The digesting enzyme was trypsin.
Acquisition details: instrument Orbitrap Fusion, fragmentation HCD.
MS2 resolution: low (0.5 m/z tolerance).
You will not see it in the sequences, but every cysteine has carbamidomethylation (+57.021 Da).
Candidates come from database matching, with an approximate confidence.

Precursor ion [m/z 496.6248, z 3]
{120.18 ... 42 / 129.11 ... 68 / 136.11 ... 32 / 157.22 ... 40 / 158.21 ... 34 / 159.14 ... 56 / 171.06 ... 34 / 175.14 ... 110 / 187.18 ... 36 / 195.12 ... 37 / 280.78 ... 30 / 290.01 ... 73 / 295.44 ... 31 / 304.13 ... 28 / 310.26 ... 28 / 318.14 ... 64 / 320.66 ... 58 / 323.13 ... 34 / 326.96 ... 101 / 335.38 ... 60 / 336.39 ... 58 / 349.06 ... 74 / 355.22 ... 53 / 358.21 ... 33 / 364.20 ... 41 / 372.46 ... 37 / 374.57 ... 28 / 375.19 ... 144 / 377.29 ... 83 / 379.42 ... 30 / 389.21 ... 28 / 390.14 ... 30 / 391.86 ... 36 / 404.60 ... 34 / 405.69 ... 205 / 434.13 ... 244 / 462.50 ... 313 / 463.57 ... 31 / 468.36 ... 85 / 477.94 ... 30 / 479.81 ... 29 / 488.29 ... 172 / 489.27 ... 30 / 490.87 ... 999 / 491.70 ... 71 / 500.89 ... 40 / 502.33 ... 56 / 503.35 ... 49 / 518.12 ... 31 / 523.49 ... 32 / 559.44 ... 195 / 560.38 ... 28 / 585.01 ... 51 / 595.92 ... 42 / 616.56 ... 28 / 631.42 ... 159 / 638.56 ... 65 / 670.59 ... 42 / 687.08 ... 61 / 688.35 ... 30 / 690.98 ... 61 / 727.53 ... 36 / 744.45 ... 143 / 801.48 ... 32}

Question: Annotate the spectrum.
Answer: y1 at 175.14, y2 at 304.13, y3 at 375.19, y4 at 488.29, b5 at 631.42, b7 at 801.48, y3-NH3 at 358.21, y10^2 or y5 at 559.44, y7 or b6 at 744.45, prec-H2O^3 at 490.87, Imm-F at 120.18, y4 13C at 489.27

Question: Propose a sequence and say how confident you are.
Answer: KLEFLLGQALAER
Probability correct: 0.99

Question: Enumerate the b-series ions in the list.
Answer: b5 and b7.

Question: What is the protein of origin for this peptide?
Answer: D-cysteine desulfhydrase family protein (KEC54_13240, A0AAX3WP18), residues 56 to 68 (other genes whose proteins hold it: 2).

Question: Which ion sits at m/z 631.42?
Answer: m/z 631.42 is identified as b5, representing the first 5 residues (KLEFL), charge 1+.

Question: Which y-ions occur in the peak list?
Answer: y1, y2, y3 and y4.